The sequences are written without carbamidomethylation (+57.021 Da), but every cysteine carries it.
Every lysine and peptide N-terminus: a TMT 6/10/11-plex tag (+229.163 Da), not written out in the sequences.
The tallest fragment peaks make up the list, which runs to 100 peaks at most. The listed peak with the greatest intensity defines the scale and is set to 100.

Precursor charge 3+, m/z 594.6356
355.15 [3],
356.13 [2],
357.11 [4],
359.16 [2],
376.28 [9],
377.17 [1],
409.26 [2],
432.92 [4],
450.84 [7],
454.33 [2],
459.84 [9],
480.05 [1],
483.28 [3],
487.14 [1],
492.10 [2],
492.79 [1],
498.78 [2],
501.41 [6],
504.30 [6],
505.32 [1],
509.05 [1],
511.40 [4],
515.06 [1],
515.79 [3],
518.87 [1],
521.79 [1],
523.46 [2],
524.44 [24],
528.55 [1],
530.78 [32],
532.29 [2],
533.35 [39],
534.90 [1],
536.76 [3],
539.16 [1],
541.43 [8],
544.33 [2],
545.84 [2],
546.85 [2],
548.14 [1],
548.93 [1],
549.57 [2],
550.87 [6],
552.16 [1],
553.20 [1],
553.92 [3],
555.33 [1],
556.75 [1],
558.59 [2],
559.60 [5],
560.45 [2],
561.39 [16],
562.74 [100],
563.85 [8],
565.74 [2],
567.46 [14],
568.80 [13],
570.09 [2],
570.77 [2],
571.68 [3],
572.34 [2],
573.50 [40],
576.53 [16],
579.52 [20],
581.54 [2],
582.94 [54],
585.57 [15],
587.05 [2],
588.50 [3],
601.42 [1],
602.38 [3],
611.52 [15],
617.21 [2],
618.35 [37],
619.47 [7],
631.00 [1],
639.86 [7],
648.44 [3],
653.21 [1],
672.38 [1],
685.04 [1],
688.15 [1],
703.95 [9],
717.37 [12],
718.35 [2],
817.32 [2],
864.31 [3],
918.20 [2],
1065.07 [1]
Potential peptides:
  SHSM(ox)ETM(ox)VGGQK, 99%
Elemental formula: C67[13C]8H126N18[15N]2O25S2; Monoisotopic mass: 1780.8854 Da; Matched intensity: 41%; Bonds covered: 9 of 11; From protein: Rap1 GTPase-activating protein 2 (RAP1GAP2, Q684P5); Organism: Homo sapiens; Observed mass: 1780.885 Da; Order taken from the database: S1-H2, M4-E5
Marked peaks: {"582.94": "b8 2+", "533.35": "b7 2+", "618.35": "y4", "524.44": "b7-H2O 2+", "561.39": "y3", "611.52": "b9 2+", "717.37": "y5", "703.95": "b11 2+", "376.28": "y1", "459.84": "b6 2+", "541.43": "b3", "639.86": "b10 2+", "619.47": "y4 M+1", "504.30": "y2", "432.92": "y6 2+", "483.28": "y7 2+", "718.35": "y5 M+1", "454.33": "b2", "817.32": "b5", "377.17": "y1 M+1", "505.32": "y2 M+1"}

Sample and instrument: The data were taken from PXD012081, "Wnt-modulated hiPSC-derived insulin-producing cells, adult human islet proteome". The sample was obtained from Homo sapiens. The sample: run type: fraction series; material: hiPSC-derived pancreatic endocrine cells and adult pancreatic islets (mixed in TMT pool); extract: basic pH reversed-phase peptide fraction. The protein sample was treated with trypsin for digestion. The mass spectrometer used was Orbitrap Fusion, with CID as the fragmentation method. Expect fragment mass errors of up to 0.5 m/z.